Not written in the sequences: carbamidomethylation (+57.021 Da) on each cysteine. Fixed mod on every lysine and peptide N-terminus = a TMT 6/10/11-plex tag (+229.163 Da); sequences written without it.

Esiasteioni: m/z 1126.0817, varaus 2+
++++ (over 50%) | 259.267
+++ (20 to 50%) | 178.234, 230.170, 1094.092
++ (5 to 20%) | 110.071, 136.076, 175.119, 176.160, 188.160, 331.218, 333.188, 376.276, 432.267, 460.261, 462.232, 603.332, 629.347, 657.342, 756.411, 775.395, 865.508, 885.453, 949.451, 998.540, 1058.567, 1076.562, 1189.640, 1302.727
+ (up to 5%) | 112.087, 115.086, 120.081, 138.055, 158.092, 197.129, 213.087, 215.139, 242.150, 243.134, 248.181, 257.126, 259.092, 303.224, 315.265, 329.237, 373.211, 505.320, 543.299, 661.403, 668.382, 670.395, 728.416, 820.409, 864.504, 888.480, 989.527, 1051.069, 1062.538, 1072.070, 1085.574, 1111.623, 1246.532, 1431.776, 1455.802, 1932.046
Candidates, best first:
#1 TEM[Oxidation]NVELISTIAIEEGTR [secure]
Precursor mass error: -5.7 ppm
Backbone bonds with an ion: 12 of 17
Source protein: Elongation factor Tu (tuf, P33166)
Protein positions: 359-376
Termini: one end was not made by the enzyme
Residues whose order the peaks leave open: M3-V5, A12-E14, G16-T17
Fragment matches:
* 112.087 = imm R-NH3
* 158.092 = y1-NH3
* 175.119 = y1
* 230.170 = intact tag
* 303.224 = a1
* 331.218 = b1
* 333.188 = y3
* 373.211 = int(STIA)
* 432.267 = a2
* 460.261 = b2
* 462.232 = y4
* 543.299 = b3-CH4SO
* 657.342 = b4-CH4SO
* 756.411 = b5-CH4SO
* 775.395 = y7
* 820.409 = b5
* 885.453 = b6-CH4SO
* 888.480 = y8
* 949.451 = b6
* 989.527 = y9
* 998.540 = b7-CH4SO
* 1062.538 = b7
* 1076.562 = y10
* 1094.092 = parent-CH4SO++
* 1111.623 = b8-CH4SO
* 1189.640 = y11
* 1302.727 = y12
* 1431.776 = y13

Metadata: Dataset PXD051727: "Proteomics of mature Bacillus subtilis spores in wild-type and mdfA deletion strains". Organism: Bacillus subtilis PY79. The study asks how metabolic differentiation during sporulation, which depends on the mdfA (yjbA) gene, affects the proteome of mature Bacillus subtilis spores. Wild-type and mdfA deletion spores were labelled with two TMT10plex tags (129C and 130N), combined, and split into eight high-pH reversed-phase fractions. Experimental condition: strain: PY79; material: mature spores; extract: high pH reversed-phase peptide fraction; fraction: 1. Protein digestion was performed with trypsin. Data were collected on Orbitrap Fusion.